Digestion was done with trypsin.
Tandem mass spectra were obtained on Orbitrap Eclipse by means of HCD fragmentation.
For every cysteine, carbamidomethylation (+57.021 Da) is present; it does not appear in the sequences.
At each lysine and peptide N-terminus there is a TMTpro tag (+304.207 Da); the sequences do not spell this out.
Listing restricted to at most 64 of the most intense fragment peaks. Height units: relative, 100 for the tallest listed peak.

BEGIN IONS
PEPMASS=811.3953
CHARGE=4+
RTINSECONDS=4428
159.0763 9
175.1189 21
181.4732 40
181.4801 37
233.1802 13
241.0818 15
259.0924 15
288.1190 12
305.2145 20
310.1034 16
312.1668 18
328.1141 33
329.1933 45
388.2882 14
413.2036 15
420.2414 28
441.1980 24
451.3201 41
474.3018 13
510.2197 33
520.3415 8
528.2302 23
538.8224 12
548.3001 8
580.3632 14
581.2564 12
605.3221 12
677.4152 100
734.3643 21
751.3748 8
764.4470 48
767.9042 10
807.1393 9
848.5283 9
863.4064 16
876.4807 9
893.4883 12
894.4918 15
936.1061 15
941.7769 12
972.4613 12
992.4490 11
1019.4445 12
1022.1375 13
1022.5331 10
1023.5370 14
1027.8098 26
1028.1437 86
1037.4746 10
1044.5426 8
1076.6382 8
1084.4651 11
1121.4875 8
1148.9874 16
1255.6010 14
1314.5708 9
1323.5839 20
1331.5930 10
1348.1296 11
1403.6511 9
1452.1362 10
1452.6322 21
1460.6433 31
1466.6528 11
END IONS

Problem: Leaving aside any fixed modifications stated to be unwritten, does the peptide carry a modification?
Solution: Modifications to report: none.

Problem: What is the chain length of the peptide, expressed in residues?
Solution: Peptide length = 23 residues.

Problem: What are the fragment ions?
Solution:
175.1189: y1
305.2145: intact tag
312.1668: y3-NH3
329.1933: y3
420.2414: b1
474.3018: y6 2+
538.8224: y7 2+
548.3001: b2
605.3221: b3
734.3643: b4
767.9042: y11 2+
807.1393: precursor-NH3 4+
848.5283: y5
863.4064: b5
941.7769: y22 3+
992.4490: b6
1019.4445: b15 2+
1076.6382: y7
1121.4875: b7
1348.1296: y21 2+
1403.6511: y22-NH3 2+

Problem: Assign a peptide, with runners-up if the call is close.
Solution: DQGEEEESSRQEAEEEEVSKPGR
Confidence: 99%

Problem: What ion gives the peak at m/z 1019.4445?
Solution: m/z 1019.4445 = b15 2+; the first 15 residues (DQGEEEESSRQEAEE), charge 2+.

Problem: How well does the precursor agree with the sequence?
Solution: Taking 811.3940 as the calculated m/z, the error equals +1.6 ppm.

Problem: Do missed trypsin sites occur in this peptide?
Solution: The count is 1, after R10.

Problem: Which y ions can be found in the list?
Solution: y1, y3, y5, y6, y7, y11, y21 and y22.